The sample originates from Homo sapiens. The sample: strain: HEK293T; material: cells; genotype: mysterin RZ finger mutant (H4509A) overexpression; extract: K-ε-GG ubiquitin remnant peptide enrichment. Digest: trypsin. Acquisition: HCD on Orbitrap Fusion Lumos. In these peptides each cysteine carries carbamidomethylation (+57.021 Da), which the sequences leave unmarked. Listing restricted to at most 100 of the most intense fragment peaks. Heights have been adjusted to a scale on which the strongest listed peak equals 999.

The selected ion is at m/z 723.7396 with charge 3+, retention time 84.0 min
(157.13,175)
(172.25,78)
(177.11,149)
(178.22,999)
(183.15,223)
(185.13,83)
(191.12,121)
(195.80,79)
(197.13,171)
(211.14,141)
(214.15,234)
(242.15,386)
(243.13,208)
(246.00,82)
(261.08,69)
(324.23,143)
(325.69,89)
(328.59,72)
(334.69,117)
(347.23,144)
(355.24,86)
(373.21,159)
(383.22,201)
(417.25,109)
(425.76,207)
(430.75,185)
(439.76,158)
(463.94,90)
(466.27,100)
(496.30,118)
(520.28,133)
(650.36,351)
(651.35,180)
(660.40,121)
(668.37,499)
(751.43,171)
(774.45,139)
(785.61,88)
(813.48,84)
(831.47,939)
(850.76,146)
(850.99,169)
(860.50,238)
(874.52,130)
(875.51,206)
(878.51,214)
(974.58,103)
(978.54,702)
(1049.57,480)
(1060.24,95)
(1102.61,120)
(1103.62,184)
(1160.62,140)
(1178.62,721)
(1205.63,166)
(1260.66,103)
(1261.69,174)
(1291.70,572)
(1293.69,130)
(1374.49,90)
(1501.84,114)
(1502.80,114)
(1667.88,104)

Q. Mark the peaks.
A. 347.23 y3 +TVK, 660.40 y5 +AK[GG], 774.45 y6 +N, 831.47 y7 +G, 978.54 y8 +F, 1049.57 y9 +A, 1178.62 y10 +E, 1291.70 y11 +L, 1501.84 y13 +PI, 751.43 y13^2, 242.15 b2 +QL, 355.24 b3 +L, 668.37 b6 +QAN, 878.51 b8 +PI, 1160.62 y10-18, 466.27 b4-17, 650.36 b6-18, 651.35 b6-17, 860.50 b8-18, 974.58 b9-17, 1102.61 b10-18, 1103.62 b10-17, 214.15 a2, 183.15 internal PI-28, 211.14 internal PI, 243.13 internal LE, 324.23 internal PIL

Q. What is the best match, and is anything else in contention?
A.
- QLLQANPILEAFGNAK[GG]TVK (prob. 0.99)

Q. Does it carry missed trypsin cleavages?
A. It has none.